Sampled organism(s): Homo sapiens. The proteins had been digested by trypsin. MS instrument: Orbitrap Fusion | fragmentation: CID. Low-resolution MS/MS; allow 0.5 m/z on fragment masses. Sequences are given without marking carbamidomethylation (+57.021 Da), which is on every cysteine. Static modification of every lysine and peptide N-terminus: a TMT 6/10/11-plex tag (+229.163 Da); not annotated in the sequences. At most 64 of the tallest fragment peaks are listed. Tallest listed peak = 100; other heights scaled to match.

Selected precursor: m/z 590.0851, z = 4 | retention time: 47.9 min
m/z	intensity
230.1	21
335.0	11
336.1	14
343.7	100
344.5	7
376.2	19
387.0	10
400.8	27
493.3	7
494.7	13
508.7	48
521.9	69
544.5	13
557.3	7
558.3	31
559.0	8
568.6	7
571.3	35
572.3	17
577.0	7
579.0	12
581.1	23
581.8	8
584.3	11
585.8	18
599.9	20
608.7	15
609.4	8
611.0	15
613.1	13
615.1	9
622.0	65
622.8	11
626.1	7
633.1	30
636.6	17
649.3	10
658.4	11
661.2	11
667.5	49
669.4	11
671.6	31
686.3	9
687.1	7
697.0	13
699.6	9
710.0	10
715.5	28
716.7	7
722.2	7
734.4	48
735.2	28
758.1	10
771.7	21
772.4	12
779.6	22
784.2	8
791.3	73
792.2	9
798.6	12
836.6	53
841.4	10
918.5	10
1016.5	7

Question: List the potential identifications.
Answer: VRGEESEVTVGGLEPGRK
ID confidence: confident
Runners-up: none found

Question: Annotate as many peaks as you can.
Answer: {"y4^2": 343.7, "y8^2": 521.9, "y10^2": 622.0, "b14^2": 836.6, "b7^2": 508.7, "y9^2 or y3-18": 571.3, "y11^2": 671.6, "b8^2": 558.3, "b12^2": 715.5, "b5^2": 400.8, "y13^2": 779.6, "y1": 376.2, "prec-18^4": 585.8, "b9^2": 608.7, "b4^2": 336.1, "b13^2 or a5": 772.4, "y4-17": 669.4, "b10^2": 658.4, "y4": 686.3, "b7": 1016.5, "y7^2": 493.3, "b11^2": 687.1}

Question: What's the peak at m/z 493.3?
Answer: The m/z 493.3 peak is y7^2, meaning the last 7 residues (GLEPGRK), charge 2+.

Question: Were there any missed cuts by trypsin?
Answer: 2 found, after R2 and R17.

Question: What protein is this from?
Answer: Tenascin-X (TNXB, P22105), residues 2782 to 2799.